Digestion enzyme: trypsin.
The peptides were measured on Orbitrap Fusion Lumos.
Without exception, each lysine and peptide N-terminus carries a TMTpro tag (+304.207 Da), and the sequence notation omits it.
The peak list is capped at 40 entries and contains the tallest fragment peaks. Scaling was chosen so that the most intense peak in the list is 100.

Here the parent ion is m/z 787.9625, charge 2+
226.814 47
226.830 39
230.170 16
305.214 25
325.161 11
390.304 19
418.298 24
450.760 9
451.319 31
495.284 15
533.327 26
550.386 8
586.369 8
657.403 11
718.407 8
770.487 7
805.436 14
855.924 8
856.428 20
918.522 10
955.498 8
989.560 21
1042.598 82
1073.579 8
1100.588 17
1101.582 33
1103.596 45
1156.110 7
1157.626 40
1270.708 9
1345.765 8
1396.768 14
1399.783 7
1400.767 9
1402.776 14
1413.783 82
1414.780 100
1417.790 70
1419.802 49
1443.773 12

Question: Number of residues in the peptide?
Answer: 12 residues.

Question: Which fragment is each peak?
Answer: 586.369 y5; 657.403 y6 +A; 770.487 y7 +I; 1042.598 y10 +GQS; 1157.626 y11 +N(deam); 418.298 b1 +I; 533.327 b2 +N(deam); 718.407 b4 +GQ; 805.436 b5 +S; 918.522 b6 +I; 989.560 b7 +A; 390.304 a1; 305.214 whole tag

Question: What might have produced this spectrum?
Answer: IN(deam)GQSIAILQGR
Match probability: 99%
Other possibilities: none close